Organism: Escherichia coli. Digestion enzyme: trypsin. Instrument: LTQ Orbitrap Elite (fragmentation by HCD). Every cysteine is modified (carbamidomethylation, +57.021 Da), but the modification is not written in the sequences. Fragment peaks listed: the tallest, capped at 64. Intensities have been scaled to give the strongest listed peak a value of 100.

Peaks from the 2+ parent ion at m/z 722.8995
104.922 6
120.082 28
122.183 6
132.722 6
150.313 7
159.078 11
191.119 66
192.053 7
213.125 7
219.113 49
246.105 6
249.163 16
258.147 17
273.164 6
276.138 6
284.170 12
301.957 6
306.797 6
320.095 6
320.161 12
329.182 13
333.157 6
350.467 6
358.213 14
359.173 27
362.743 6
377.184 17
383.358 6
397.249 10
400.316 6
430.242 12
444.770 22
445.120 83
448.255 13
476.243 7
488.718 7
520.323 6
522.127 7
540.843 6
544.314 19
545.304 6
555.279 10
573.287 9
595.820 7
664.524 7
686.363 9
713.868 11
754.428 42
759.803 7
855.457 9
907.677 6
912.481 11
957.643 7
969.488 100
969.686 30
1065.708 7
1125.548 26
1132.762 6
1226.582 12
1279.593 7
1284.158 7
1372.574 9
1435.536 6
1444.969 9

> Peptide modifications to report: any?
Yes, it bears a heavy SILAC label on K14.

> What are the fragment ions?
284.170 = y2+, 397.249 = y3+, 544.314 = y4+, 219.113 = b2+, 320.161 = b3+, 377.184 = b4+, 476.243 = b5+, 448.255 = y8-NH3++, 359.173 = b4-H2O+, 191.119 = a2+, 258.147 = internal TGV, 358.213 = internal PLF, 120.082 = imm F

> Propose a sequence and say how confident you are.
#1 AFTGVGGTPLFIEK[+8.0142] [99%]